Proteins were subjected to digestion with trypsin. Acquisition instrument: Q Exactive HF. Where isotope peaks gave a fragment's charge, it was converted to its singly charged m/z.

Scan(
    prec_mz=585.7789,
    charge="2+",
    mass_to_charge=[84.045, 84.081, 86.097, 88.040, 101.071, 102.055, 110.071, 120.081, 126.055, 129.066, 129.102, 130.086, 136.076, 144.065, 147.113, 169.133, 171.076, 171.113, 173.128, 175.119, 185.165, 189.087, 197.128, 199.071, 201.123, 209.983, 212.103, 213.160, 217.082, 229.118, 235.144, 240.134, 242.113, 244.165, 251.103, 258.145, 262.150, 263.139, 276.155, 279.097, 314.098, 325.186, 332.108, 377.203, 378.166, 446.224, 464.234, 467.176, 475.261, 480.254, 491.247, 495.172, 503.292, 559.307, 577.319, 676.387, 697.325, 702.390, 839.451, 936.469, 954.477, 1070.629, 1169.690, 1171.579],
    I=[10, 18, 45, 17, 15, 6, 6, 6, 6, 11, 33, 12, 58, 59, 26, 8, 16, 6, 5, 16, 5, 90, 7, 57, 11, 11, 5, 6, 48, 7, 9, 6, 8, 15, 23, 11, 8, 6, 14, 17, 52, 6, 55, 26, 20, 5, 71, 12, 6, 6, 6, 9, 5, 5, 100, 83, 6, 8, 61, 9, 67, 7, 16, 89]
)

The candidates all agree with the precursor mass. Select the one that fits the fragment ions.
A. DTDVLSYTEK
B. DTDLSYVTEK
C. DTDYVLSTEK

Candidate C: DTDYVLSTEK.

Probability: 99%
Marked peaks:
147.113: y1 +K
276.155: y2 +E
377.203: y3 +T
464.234: y4 +S
577.319: y5 +L
676.387: y6 +V
839.451: y7 +Y
954.477: y8 +D
217.082: b2 +DT
332.108: b3 +D
495.172: b4 +Y
129.102: y1-18
130.086: y1-17
258.145: y2-18
446.224: y4-18
559.307: y5-18
936.469: y8-18
199.071: b2-18
314.098: b3-18
88.040: a1
189.087: a2
467.176: a4
173.128: LS-28 internal
185.165: VL-28 internal
201.123: LS internal
213.160: VL internal
235.144: YV-28 internal
251.103: DY-28 internal
263.139: YV internal
279.097: DY internal
378.166: DYV internal
491.247: DYVL internal
84.045: imm. E-18
84.081: imm. K-17
86.097: imm. L/I
102.055: imm. E
136.076: imm. Y